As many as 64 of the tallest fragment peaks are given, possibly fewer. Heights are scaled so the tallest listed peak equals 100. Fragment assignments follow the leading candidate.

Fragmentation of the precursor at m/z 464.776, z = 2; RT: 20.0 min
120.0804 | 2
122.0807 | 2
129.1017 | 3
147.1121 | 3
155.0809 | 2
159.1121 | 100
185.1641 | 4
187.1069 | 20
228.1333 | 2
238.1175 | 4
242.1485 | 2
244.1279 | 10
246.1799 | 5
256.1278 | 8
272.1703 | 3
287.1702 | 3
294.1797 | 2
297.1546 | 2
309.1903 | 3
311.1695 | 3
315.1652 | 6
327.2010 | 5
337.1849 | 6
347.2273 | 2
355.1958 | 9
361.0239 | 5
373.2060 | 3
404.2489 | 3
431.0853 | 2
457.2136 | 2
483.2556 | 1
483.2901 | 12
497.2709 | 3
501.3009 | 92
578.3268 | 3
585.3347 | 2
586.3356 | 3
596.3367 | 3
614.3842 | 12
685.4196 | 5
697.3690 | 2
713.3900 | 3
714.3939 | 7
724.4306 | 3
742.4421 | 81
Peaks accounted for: y1 +K (147.1121); y2 +V (246.1799); y3 +T (347.2273); y4 +G (404.2489); y5 +P (501.3009); y6 +I (614.3842); y7 +A (685.4196); y8 +G (742.4421); b2 +SV (187.1069); b3 +G (244.1279); b4 +A (315.1652); y1-H2O (129.1017); y5-H2O (483.2901); y5-H2O++ (242.1485); y8-H2O (724.4306); b4-H2O (297.1546); a2 (159.1121); a4 (287.1702); internal PG (155.0809); internal VGA (228.1333); internal PGT-H2O (238.1175); internal PGT (256.1278); internal PGTV (355.1958)
First choice: SVGAIPGTVK 0.99
Calculated mass: 927.5389 Da | Backbone bonds with an ion: 8 of 9 | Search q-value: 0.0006 | Precursor neutral mass: 927.537 Da | Stretches of unproven order: S1-V2

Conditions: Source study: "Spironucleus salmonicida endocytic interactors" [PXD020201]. Taxon: Spironucleus salmonicida. Experimental condition: extract: native anti-HA co-immunoprecipitation eluate. Proteolysis was carried out with trypsin. Acquired on Orbitrap Fusion Lumos.